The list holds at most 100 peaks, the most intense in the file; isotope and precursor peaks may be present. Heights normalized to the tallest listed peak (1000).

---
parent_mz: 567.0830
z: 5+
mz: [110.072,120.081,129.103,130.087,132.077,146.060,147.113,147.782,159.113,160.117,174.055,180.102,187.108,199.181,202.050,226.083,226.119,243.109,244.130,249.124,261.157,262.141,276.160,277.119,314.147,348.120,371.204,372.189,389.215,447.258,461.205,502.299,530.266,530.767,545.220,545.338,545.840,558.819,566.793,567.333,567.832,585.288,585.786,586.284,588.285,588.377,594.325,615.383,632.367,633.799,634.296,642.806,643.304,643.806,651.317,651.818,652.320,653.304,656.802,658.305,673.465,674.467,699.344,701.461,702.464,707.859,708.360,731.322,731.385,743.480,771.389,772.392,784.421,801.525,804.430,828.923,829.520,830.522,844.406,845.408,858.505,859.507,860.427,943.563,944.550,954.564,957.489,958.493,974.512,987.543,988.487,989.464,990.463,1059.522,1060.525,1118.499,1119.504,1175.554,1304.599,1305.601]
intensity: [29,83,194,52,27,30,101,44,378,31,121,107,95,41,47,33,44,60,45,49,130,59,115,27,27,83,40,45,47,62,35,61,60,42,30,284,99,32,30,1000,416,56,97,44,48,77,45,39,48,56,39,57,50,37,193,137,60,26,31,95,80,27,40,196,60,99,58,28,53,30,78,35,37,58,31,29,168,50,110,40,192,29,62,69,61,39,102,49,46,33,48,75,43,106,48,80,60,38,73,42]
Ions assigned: 147.113 (y1 +K); 262.141 (y2 +D); 447.258 (y4 +GK); 594.325 (y5 +F); 731.385 (y6 +H); 860.427 (y7 +E); 988.487 (y8 +Q); 1059.522 (y9 +A); 530.266 (y9²⁺); 651.317 (y11²⁺ +NQ); 707.859 (y12²⁺ +L); 828.923 (y14²⁺ +EL); 989.464 (b9); 1175.554 (b10 +W); 129.103 (y1-H2O); 130.087 (y1-NH3); 244.130 (y2-H2O); 187.108 (y3-NH3²⁺); 585.288 (y10-H2O²⁺); 585.786 (y10-NH3²⁺); 642.806 (y11-NH3²⁺); 699.344 (y12-NH3²⁺); 314.147 (internal NQA); 372.189 (internal GGKE); 110.072 (imm. H); 120.081 (imm. F); 530.767 (y9²⁺+i); 586.284 (y10-NH3²⁺+i); 643.304 (y11-NH3²⁺+i); 643.806 (y11-NH3²⁺+2i); 651.818 (y11²⁺+i); 652.320 (y11²⁺+2i); 708.360 (y12²⁺+i); 990.463 (b9+i); 1060.525 (y9+i)
Candidate sequences:
- [Acetyl]-SM[Oxidation]GGKEDLIWELLNQAQEHFGKDK | 0.60
- [Acetyl]-SMGGKEDLIW[Oxidation]ELLNQAQEHFGKDK | 0.30
The doubt is over which residue is modified.
Precursor neutral mass: 2830.379 Da

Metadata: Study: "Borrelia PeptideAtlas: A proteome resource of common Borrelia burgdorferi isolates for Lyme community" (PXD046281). Sample source (organism): Borreliella burgdorferi. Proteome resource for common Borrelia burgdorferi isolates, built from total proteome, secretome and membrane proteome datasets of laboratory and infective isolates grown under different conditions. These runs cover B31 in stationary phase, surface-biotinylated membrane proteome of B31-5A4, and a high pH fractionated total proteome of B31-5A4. Recorded for this sample: run type: fraction series; strain: B31-5A4; extract: total proteome, high pH reversed-phase fractionation; fraction: fraction 8.